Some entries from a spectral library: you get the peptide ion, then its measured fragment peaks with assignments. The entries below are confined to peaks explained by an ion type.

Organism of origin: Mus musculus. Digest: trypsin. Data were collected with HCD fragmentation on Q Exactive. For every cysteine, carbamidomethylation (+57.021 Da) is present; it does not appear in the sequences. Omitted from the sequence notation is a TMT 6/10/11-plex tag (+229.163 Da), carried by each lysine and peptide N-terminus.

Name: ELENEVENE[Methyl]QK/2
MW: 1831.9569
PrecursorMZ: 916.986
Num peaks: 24
230.170 999 whole tag
331.218 173 a1
359.213 455 b1
376.276 480 y1
444.301 55 a2
472.297 187 b2
487.309 61 y2-NH3
504.336 130 y2
573.347 37 a3
601.340 182 b3
647.392 86 y3
715.382 175 b4
744.404 29 y4-NH3
761.437 117 y4
816.431 101 a5
826.420 31 b5-H2O
844.426 269 b5
890.479 103 y5
908.479 95 p-NH3 2+
943.493 76 b6
989.541 82 y6
1072.537 27 b7
1186.579 25 b8
1187.593 28 b8 iso1
Confidence: strong